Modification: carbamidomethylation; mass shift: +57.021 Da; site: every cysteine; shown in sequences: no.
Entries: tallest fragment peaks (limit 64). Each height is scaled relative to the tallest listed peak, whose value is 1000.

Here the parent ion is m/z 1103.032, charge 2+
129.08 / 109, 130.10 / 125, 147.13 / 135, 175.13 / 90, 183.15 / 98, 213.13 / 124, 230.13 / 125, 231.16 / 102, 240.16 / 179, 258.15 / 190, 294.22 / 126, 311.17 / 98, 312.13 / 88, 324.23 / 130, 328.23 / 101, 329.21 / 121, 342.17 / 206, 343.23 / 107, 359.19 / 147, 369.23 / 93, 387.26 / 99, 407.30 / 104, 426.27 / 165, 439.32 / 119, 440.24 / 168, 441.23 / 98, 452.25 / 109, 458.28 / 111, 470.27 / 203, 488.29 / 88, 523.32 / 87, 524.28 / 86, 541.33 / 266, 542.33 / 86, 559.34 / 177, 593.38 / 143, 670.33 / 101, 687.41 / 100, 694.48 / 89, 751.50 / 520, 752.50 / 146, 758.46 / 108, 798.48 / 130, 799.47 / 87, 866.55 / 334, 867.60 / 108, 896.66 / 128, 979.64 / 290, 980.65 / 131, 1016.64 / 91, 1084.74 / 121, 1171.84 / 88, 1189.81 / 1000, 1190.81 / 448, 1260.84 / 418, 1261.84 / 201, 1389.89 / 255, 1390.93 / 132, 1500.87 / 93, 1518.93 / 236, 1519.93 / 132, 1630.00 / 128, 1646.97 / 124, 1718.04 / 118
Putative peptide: ETEQAQEEAPIIDGTGELFK
Match probability: 99%
Next best: n/a
Chemical formula: C95H149N23O37 | Theoretical neutral mass: 2204.0485 Da | Explained intensity: 65% | Bond coverage: 14 of 19 | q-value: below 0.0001 | From protein: Eukaryotic initiation factor-2 beta, putative (TGME49_235540, A0A125YH36) | Residues: 49-68 | Neutral mass: 2204.049 Da
Fragment annotation: y1 at 147.13, y2 at 294.22, y3 at 407.30, y5 at 593.38, y6 at 694.48, y7 at 751.50, y8 at 866.55, y9 at 979.64, y11 at 1189.81, y12 at 1260.84, y13 at 1389.89, y14 at 1518.93, y15 at 1646.97, y16 at 1718.04, b4 at 488.29, b5 at 559.34, b6 at 687.41, b9 at 1016.64, y14-H2O at 1500.87, b2-H2O at 213.13, b3-H2O at 342.17, b4-H2O at 470.27, b5-H2O at 541.33, b6-NH3 at 670.33, b7-H2O at 798.48, y7 M+1 at 752.50, y8 M+1 at 867.60, y9 M+1 at 980.65, y11 M+1 at 1190.81, y12 M+1 at 1261.84, y13 M+1 at 1390.93, y14 M+1 at 1519.93

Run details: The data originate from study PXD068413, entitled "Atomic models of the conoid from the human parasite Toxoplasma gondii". The specimen is from Toxoplasma gondii. Digested with trypsin. Data were collected on Orbitrap Eclipse. Low-resolution MS/MS; allow 0.5 m/z on fragment masses.